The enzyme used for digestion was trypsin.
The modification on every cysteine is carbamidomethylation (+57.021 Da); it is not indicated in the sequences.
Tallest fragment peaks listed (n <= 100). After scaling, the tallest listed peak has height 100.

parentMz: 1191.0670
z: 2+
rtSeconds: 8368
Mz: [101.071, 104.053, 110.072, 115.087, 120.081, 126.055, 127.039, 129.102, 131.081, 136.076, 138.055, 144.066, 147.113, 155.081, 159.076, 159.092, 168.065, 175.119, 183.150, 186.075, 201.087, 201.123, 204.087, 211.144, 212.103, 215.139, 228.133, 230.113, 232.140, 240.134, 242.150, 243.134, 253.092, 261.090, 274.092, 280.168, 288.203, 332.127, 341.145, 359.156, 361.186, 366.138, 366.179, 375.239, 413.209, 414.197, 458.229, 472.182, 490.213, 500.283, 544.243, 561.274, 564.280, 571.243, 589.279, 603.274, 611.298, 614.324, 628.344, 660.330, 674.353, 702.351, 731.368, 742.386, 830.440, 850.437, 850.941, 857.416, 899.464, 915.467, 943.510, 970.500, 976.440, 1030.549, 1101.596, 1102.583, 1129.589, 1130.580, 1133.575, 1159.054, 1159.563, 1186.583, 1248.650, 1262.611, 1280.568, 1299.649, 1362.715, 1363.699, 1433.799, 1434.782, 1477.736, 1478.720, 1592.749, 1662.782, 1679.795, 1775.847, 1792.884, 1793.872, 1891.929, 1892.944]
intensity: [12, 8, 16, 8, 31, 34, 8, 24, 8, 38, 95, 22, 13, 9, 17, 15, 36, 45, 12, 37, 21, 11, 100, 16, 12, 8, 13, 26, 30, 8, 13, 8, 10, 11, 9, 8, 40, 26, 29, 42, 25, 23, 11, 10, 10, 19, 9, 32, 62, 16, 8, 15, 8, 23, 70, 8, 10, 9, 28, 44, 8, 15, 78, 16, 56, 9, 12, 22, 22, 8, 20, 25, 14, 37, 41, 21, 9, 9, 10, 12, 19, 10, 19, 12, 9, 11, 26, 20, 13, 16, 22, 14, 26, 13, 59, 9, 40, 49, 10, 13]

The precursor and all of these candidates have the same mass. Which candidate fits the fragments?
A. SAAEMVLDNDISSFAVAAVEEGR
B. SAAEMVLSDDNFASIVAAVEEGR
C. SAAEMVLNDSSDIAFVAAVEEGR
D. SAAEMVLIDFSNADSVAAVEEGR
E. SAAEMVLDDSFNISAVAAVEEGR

B
Totals of matched b and y ions: 13 for A, 21 for B, 14 for C, 13 for D and 16 for E.

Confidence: almost certain
Fragment matches: imm. M 104.053, imm. F 120.081, a2 131.081, b2 159.076, y1 175.119, b3-H2O 212.103, b3 230.113, y2 232.140, VAA internal 242.150, AEM internal 332.127, b4-H2O 341.145, b4 359.156, y3 361.186, b5-H2O 472.182, b6-H2O 571.243, y6 660.330, a7 674.353, b7 702.351, y7 731.368, y8 830.440, y9 943.510, y10 1030.549, y11 1101.596, y12 1248.650, b12 1280.568, y13 1362.715, y14 1477.736, y15 1592.749, y16-NH3 1662.782, y16 1679.795, b18-NH3 1775.847, y17 1792.884, y17 isotope 1793.872, b19 1891.929, b19 isotope 1892.944